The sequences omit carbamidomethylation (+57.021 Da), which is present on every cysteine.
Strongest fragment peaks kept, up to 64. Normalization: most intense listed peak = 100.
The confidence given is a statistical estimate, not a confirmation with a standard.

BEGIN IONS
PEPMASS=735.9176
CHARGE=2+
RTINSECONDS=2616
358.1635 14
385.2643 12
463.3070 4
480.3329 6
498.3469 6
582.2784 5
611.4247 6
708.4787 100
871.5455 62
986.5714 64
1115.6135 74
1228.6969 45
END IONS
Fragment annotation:
LED internal 358.1635
y4-H2O 480.3329
y4 498.3469
b5-H2O 582.2784
y5 611.4247
y6 708.4787
y7 871.5455
y8 986.5714
y9 1115.6135
y10 1228.6969
Best hit: ELLEDYPLLRPL
ID confidence: high
Formula: C69H111N15O20 | Precursor mass error: +5.2 ppm | Explained intensity: 96% | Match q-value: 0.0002 | Neutral mass: 1469.821 Da | Order not fixed by the main ion series: E1-L2, L9-L12

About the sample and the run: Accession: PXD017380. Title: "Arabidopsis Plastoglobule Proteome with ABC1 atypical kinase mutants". Source species: Arabidopsis thaliana. Thylakoids pelleted from leaf homogenate; plastoglobules released by sonication and floated on sucrose, lyophilized; SDS-PAGE, lanes cut into 7 or 9 slices, in-gel trypsin digestion; label-free nano-LC-MS/MS on Q Exactive. Experimental condition: strain: Col-0; time: 2.5 weeks growth; medium: soil, 16 hour photoperiod. Proteins were proteolysed with trypsin. The instrument used was Q Exactive.